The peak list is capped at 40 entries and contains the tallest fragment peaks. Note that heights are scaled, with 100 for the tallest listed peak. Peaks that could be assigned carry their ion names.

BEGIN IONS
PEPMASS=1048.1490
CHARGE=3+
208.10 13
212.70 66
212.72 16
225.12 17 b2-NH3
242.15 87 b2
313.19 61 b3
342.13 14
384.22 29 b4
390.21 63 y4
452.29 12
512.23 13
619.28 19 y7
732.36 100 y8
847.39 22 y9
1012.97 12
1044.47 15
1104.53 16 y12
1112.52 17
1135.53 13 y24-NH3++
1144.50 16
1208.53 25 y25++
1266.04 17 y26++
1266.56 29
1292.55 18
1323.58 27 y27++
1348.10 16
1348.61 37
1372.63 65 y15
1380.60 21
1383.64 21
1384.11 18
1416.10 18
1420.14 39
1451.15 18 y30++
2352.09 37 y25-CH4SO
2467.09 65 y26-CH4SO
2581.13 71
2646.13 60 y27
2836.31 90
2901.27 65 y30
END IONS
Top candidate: LQAALDDEEAGGRPAM[+15.9949]EPGNGSLDLGGDSAGR
Probability: 90%
Mods: oxidation on M16; Calculated monoisotopic mass: 3141.4269 Da; Matched intensity: 59%; Backbone bonds with an ion: 12 of 31; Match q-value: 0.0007; Protein's organism: Homo sapiens; Neutral mass: 3141.425 Da; Order not shown by the fragments: L1-Q2, E8-E17, P18-N20, G21-L23, G26-D28, S29-R32

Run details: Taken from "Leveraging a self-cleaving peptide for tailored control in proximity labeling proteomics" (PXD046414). Source species: Homo sapiens. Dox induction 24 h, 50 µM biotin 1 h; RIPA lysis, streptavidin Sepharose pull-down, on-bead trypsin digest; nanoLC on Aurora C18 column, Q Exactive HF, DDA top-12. Protein cleavage by trypsin. The peptides were measured on Q Exactive HF. Fragment m/z values are singly charged equivalents where a charge could be assigned, and as recorded otherwise.